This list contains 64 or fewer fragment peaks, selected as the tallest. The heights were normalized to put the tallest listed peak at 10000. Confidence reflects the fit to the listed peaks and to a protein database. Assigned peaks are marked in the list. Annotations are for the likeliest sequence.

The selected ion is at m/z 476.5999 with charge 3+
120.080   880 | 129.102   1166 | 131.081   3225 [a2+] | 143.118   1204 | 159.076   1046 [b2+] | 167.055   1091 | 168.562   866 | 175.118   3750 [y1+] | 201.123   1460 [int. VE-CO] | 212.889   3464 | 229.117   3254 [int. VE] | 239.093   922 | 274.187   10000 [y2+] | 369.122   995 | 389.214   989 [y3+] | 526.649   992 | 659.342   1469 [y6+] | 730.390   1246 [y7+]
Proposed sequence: SAVEVLVANGVDVR [90%]
PTMs: none; Elemental formula: C61H106N18O21; Monoisotopic mass: 1426.7780 Da; Mass error: -0.1 ppm; Share of listed intensity explained: 70%; Stretches of unproven order: S1-A2, V3-V7, N9-V11

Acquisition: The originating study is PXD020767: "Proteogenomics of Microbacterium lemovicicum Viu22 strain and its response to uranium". In terms of species, the sample is from Microbacterium sp. LEw-1055. Experimental condition: strain: Viu22. Protein cleavage by trypsin. MS instrument: Q Exactive HF.